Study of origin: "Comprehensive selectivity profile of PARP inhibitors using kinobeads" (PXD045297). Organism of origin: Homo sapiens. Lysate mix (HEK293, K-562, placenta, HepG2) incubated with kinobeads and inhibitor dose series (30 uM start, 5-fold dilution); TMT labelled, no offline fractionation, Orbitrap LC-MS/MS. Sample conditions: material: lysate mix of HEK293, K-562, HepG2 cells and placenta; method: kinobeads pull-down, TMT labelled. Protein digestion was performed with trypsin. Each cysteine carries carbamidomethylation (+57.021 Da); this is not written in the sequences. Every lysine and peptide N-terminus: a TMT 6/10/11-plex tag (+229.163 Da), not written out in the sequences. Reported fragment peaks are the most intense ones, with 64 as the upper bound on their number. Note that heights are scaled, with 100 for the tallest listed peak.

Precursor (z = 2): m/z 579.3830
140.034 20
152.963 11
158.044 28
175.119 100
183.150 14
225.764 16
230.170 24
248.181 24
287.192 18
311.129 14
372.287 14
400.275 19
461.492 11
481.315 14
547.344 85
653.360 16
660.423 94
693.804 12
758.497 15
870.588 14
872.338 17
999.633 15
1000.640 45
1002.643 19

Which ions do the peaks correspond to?
175.12: y1
758.50: y6
287.19: b1
400.28: b2
547.34: b3
660.42: b4
481.32: y4-NH3
230.17: cleaved tag

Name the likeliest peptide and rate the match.
GIFLPILR
Certainty: very strong, 98%
Not ruled out: none

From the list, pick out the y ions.
y1 and y6.

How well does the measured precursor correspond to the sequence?
-1.8 ppm, based on a calculated m/z of 579.3840.